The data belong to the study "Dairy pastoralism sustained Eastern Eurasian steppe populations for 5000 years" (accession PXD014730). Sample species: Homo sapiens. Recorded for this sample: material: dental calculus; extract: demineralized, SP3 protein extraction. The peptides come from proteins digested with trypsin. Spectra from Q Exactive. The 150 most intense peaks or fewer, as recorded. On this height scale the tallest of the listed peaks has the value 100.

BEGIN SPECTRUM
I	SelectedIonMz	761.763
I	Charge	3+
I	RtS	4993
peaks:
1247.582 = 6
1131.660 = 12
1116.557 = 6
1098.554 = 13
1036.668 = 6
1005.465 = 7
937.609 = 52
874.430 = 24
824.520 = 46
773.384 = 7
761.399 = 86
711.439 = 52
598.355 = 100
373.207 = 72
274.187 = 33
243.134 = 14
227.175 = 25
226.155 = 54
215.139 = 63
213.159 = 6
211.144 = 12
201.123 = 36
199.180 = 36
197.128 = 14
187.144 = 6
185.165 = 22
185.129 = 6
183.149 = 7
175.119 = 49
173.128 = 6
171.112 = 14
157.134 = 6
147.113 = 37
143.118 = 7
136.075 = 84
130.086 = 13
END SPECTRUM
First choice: ELPFKGDDITMVLILPKPEK, 90%
Modifications: none
Elemental formula: C106H175N23O30S
Calculated mass: 2282.2596 Da
Intensity explained: 62%
Bond coverage: 9 of 19
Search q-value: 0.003
Observed mass: 2282.267 Da
Specificity: one end was not made by the enzyme
Ion assignments:
y1-NH3 130.086
y1 147.113
int LP-CO 183.149
int VL-CO 185.165
int LI-CO 199.180
int LP 211.144
int VL 213.159
a2 215.139
int PK 226.155
int LI 227.175
b2 243.134
y3 373.207
y5 598.355
y6 711.439
y7 824.520
y8 937.609
y9 1036.668
b10-H2O 1098.554
b10 1116.557
b11 1247.582